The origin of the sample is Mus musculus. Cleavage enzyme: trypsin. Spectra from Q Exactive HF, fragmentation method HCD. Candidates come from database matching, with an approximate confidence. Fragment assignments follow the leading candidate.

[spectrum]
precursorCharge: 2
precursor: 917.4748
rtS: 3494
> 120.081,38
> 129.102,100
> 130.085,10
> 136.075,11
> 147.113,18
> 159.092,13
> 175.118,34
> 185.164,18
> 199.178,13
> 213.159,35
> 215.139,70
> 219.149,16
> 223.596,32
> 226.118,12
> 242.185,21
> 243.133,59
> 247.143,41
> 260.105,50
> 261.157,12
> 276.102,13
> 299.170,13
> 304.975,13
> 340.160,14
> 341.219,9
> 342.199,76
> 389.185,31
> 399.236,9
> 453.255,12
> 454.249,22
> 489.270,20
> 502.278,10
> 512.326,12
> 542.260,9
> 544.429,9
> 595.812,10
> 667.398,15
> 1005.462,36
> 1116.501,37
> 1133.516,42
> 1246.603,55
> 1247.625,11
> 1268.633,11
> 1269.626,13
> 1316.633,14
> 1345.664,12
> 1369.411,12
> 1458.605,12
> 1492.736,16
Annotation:
147.11 y1
502.28 y4
1005.46 y9
1133.52 y10
1246.60 y11
1345.66 y12
1492.74 y13
243.13 b2
342.20 b3
489.27 b4
129.10 y1-H2O
130.09 y1-NH3
1116.50 y10-NH3
215.14 a2
185.16 internal-IV-CO
213.16 internal-IV
219.15 internal-VF-CO
247.14 internal-VF
120.08 imm(F)
Matches:
* EIVFVIQSQSNSFHAK (prob. 98%)
Formula: C83H128N22O25
Monoisotopic mass: 1832.9421 Da
Precursor mass error: -3.8 ppm
Backbone bonds with an ion: 8 of 15
Protein match: Beta-1,3-glucosyltransferase (B3glct, Q8BHT6)
Residues: 48-63
Organism: Mus musculus
Observed mass: 1832.935 Da